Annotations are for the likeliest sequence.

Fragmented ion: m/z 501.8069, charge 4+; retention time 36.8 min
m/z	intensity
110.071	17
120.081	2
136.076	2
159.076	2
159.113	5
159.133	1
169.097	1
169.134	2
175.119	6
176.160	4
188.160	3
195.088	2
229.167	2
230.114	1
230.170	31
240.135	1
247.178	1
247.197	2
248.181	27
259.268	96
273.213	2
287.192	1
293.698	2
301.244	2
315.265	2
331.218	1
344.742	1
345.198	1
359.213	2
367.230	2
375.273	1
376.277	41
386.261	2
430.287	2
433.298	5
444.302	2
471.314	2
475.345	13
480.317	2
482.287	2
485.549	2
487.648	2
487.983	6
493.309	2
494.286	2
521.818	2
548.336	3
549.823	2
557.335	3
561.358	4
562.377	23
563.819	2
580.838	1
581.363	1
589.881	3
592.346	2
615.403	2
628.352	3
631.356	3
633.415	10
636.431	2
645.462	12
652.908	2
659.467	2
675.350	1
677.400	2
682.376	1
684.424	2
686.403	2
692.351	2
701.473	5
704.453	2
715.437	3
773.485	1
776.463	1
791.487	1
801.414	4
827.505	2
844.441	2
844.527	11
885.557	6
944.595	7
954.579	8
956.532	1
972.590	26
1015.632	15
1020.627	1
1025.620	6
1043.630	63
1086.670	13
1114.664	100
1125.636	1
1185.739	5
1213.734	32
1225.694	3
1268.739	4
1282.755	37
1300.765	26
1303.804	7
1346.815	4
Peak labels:
* 159.076 = internal SA
* 230.114 = internal SAA
* 230.170 = cleaved tag
* 376.277 = y1
* 475.345 = y2
* 562.377 = y3
* 615.403 = y4-H2O
* 633.415 = y4
* 677.400 = b10-H2O++
* 686.403 = b10++
* 701.473 = b2
* 704.453 = y5
* 791.487 = y6
* 885.557 = b4
* 944.595 = a5
* 954.579 = b5-H2O
* 972.590 = b5
* 1015.632 = a6
* 1025.620 = b6-H2O
* 1043.630 = b6
* 1086.670 = a7
* 1114.664 = b7
* 1185.739 = a8
* 1213.734 = b8
* 1282.755 = b9-H2O
* 1300.765 = b9
Call: [TMT6plex]-K[TMT6plex]NPSSAAVSAASVK[TMT6plex]
Conf.: confident, 99%
Elemental formula: C79[13C]12H157N20[15N]3O26
Calculated mass: 2003.1984 Da
Share of listed intensity explained: 60%
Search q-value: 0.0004
Protein match: Uncharacterized protein YuzL (yuzL, C0H3R0)
Protein's organism: Bacillus subtilis
Observed mass: 2003.198 Da

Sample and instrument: The sample was prepared from Bacillus subtilis PY79. Recorded for this sample: strain: PY79; material: mature spores; extract: high pH reversed-phase peptide fraction; fraction: 7. The peptides result from digestion with trypsin. The mass spectrometer was Orbitrap Fusion.